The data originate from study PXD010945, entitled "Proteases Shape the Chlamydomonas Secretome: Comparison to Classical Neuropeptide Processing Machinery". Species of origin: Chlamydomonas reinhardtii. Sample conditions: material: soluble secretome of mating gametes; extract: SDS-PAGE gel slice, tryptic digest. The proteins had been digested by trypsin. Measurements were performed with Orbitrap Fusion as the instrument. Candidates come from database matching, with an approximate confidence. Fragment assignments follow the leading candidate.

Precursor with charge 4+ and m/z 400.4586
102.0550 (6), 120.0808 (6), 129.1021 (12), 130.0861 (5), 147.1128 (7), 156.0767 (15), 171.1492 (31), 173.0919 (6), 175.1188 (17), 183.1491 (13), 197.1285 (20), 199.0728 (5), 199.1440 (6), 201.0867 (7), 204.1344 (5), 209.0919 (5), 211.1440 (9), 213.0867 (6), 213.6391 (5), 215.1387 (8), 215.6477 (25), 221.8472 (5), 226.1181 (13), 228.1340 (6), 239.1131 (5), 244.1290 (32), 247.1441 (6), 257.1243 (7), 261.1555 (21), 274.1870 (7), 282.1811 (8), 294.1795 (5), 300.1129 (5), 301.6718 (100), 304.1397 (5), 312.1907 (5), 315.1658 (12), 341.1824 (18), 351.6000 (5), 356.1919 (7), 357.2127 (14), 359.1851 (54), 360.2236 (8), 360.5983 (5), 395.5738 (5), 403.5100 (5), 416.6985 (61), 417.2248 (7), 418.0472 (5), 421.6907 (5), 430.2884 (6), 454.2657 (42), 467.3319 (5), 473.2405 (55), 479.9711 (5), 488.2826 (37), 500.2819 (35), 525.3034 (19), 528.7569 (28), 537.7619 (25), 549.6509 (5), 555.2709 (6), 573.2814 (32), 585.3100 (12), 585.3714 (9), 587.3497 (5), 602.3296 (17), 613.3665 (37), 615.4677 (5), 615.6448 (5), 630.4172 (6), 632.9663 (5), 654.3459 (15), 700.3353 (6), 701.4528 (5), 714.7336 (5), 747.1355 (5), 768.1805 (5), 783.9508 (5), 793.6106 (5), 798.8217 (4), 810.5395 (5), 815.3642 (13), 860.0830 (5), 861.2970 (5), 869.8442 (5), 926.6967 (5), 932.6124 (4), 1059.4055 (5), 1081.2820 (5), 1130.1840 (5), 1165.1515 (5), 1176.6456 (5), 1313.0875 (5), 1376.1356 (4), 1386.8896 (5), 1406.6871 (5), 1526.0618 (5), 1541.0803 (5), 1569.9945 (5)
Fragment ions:
m/z 102.06: immonium E
m/z 173.09: AE-CO internal
m/z 175.12: y1
m/z 183.15: PL-CO internal
m/z 201.09: AE internal
m/z 211.14: PL internal
m/z 213.09: DP internal
m/z 215.65: y3²⁺
m/z 226.12: b2-H2O
m/z 244.13: b2
m/z 274.19: y2
m/z 282.18: PLA internal
m/z 301.67: y5²⁺
m/z 341.18: b3
m/z 359.19: y6²⁺
m/z 416.70: y7²⁺
m/z 430.29: y3
m/z 454.27: b4
m/z 473.24: y8²⁺
m/z 525.30: b5
m/z 528.76: y9-H2O²⁺
m/z 537.76: y9²⁺
m/z 573.28: y10²⁺
m/z 585.31: y5-NH3
m/z 654.35: b6
m/z 700.34: y6-NH3
m/z 815.36: y7-NH3
m/z 1406.69: b13-H2O
Best candidate: KDPLAEIDDGDRVR
Chance of being right: 0.99
Modifications: none
Monoisotopic mass: 1597.8060 Da
Mass error: -0.4 ppm
Order taken from the database: K1-D2, G10-D11
Probably co-isolated: RLTELVGAVGGK [z=3] - y1 147.11, y2 204.13, y3 261.16, y4 360.22, y6 488.28, b4 500.28, y7 587.35, b5 613.37